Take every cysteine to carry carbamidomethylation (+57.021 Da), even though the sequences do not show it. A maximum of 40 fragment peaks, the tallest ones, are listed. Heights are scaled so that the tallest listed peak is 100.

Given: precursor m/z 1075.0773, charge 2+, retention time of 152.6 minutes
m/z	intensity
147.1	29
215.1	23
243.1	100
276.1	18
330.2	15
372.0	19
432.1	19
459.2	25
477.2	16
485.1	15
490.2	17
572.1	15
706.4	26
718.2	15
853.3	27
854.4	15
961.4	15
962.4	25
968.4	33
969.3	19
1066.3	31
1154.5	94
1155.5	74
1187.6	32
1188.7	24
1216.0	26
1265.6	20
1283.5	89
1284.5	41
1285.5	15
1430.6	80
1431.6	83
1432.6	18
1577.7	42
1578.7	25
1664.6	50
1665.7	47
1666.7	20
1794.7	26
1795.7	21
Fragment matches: 147.1 (y1), 432.1 (y4), 961.4 (y9), 1187.6 (y11), 962.4 (b9), 718.2 (b7-NH3), 1066.3 (p-H2O²⁺), 1188.7 (y11 M+1)
Candidates:
* GPDTYNSQVLIESTVIALTK (uncertain, 60%)
Measured neutral mass: 2148.140 Da

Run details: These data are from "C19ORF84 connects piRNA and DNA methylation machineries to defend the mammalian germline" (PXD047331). Taxonomy: Mus musculus. Peptides were generated by digestion with trypsin. Instrument = Orbitrap Fusion Lumos; fragmentation = HCD. MS2 resolution: low (0.5 m/z tolerance).